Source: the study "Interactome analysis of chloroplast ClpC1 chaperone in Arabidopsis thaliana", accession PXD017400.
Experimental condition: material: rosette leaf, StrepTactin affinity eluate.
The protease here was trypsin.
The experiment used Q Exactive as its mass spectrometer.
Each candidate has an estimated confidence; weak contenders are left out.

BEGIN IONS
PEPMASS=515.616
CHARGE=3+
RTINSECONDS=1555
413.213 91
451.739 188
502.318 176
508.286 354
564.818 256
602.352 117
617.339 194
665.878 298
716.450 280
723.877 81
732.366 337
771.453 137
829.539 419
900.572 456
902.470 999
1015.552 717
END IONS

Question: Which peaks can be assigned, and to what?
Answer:
y4 502.318
y5 +D 617.339
y6 +D 732.366
y8 +GL 902.470
y8++ 451.739
y9 +L 1015.552
y9++ 508.286
y10++ +I 564.818
y12++ +TT 665.878

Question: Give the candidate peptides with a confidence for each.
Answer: VDTTILGLDDQRAK
Confidence: near certain
Close rivals: n/a

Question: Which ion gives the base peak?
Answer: The peak at m/z 902.470 comes from y8, that is, the last 8 residues (GLDDQRAK), charge 1+.

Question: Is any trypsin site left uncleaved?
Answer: 1, C-terminal to R12.

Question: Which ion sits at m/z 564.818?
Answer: The signal at m/z 564.818 corresponds to y10++, namely the last 10 residues (ILGLDDQRAK), charge 2+.